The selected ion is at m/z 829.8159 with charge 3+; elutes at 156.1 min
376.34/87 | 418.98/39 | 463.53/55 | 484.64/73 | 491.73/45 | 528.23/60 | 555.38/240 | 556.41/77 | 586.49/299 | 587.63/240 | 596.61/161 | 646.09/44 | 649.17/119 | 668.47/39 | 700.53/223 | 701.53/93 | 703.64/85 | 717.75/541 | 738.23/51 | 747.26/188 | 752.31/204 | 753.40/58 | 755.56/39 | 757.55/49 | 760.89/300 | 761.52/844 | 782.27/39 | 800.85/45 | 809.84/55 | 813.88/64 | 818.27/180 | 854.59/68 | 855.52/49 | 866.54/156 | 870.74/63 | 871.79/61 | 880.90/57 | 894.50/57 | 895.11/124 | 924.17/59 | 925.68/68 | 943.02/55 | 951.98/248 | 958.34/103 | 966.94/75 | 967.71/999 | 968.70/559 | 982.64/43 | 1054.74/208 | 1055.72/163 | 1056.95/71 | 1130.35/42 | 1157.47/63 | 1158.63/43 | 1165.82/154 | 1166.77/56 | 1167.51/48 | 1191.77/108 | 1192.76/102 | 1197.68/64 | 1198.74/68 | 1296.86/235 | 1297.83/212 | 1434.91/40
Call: (tmt)-PLDISVAGSQVHSPGINPLK(tmt)
Posterior probability: 99%
Mods: a TMT 6/10/11-plex tag on the N-terminus and a TMT 6/10/11-plex tag on K20; Monoisotopic mass: 2486.4263 Da; Precursor mass error: -0.2 ppm; Explained intensity: 61%; Backbone bonds with an ion: 14 of 19; Protein match: B-cell CLL/lymphoma 9 protein (BCL9, O00512); Location: 845-864; Taxon: Homo sapiens; Observed mass: 2486.426 Da
Fragment ions: y7 967.71, y7 iso1 968.70, b12(2+) 717.75, b13(2+) 760.89, y3 586.49, b17(2+) 951.98, b3 555.38, b11 1296.86, y4 700.53, b11 iso1 1297.83, y8 1054.74, y8 iso1 1055.72, y9(2+) 596.61, b11(2+) 649.17, y9 1191.77, y17-18(2+) 958.34, y9 iso1 1192.76, y4 iso1 701.53, y1 376.34, b3 iso1 556.41, b7 925.68, b6 854.59, b10 1197.68, y6 870.74, b16(2+) 894.50, y10(2+) 646.09, b8 982.64, b5 755.56, y13(2+) 782.27, b4 668.47

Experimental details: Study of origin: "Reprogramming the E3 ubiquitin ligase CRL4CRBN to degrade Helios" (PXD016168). The biological material was derived from Homo sapiens. The sample: run type: fraction series; strain: Jurkat; material: cells; health: T-cell acute lymphoblastic leukemia cell line; time: 4 hours; tmt channels: vehicle (DMSO) x3, ALV1 1 µM, ALV2 1 µM; fraction: 20. Digestion protease: trypsin. Tandem mass spectra were obtained on Orbitrap Fusion Lumos by means of CID fragmentation. Fragment m/z values are accurate only to about 0.5.